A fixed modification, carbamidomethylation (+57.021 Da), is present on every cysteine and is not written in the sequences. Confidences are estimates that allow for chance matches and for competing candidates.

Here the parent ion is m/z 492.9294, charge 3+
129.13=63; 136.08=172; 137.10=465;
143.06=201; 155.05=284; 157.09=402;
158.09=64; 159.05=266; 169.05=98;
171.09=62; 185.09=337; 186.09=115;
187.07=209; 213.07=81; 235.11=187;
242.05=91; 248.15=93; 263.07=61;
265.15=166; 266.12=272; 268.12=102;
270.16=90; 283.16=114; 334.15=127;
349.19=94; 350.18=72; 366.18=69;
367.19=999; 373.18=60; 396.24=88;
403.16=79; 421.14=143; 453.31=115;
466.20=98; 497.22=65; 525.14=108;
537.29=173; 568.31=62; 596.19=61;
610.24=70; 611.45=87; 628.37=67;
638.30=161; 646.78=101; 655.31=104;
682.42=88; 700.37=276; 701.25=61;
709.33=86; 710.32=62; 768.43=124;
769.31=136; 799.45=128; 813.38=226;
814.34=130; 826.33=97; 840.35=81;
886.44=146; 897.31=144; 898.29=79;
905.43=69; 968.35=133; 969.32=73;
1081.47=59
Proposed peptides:
- LAANSDHLMQIQK(+8.01) (prob. 0.99)
Modifications: a heavy SILAC label on K13 | Calculated mass: 1475.7646 Da | Explained intensity: 32% | Protein: Integrator complex subunit 13 (INTS13, Q9NVM9) | Organism: Homo sapiens | Observed mass: 1475.766 Da | Residues whose order the peaks leave open: N4-D6, M9-Q10
Peak identities:
| m/z | ion |
|---|---|
| 137.10 | y1-H2O |
| 155.05 | y1 |
| 157.09 | a2 |
| 185.09 | b2 |
| 265.15 | y2-H2O |
| 266.12 | y2-NH3 |
| 283.16 | y2 |
| 396.24 | y3 |
| 453.31 | y7(2+) |
| 611.45 | y10(2+) |
| 646.78 | y11(2+) |
| 655.31 | y5 |
| 682.42 | y12(2+) |
| 709.33 | b7 |
| 768.43 | y6 |
| 905.43 | y7 |
| 1081.47 | b10 |

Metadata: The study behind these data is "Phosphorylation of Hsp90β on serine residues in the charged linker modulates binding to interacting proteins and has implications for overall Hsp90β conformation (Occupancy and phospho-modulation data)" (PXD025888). The sample comes from Homo sapiens. MS/MS acquired on Orbitrap Fusion. Expect fragment mass errors of up to 0.5 m/z.